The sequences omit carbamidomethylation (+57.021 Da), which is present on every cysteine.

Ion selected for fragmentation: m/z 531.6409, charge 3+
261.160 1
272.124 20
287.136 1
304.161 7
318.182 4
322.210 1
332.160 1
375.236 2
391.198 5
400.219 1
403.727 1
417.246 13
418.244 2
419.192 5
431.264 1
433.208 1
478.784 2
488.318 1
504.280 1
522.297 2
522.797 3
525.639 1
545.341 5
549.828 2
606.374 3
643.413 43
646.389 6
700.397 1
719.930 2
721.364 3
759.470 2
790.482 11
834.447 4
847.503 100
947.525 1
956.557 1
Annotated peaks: b3 at 272.124; y3 at 375.236; y4 at 488.318; precursor-H2O(3+) at 525.639; y5 at 545.341; y6 at 646.389; b7 at 721.364; y7 at 759.470; b8 at 834.447; b9 at 947.525
Shortlist:
1) GDVLHQALLTGLLSR (secure, 99%)
Modified residues: none | Bonds covered: 7 of 14 | Source protein: ATP-dependent helicase HrpA (hrpA, Q1D7J3) | Organism: Myxococcus xanthus | Observed mass: 1591.901 Da

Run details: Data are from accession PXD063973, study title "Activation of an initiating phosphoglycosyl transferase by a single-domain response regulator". Organism: Myxococcus xanthus DK 1622. Experimental condition: strain: DK1622 background; material: cells. Digestion enzyme: trypsin. Run on Orbitrap Exploris 480, fragmented with HCD.